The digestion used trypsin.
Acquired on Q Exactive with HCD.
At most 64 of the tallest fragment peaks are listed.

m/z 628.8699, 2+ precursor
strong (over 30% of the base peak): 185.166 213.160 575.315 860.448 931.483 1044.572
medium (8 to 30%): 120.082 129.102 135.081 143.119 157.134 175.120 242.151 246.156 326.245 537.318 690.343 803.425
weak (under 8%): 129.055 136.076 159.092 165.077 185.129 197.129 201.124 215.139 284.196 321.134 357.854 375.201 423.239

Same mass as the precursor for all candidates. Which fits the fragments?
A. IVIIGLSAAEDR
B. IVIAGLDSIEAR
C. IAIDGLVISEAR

B
Ion types: b and y; matched: 5 for A, 11 for B and 5 for C.

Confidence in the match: 0.99
Ions assigned:
- 175.12: y1+
- 246.16: y2+
- 375.20: y3+
- 575.32: y5+
- 690.34: y6+
- 803.43: y7+
- 860.45: y8+
- 931.48: y9+
- 1044.57: y10+
- 213.16: b2+
- 326.25: b3+
- 185.17: a2+
- 157.13: internal IA-CO
- 185.13: internal IA
- 201.12: internal SI
- 242.15: internal IAG
- 284.20: internal VIA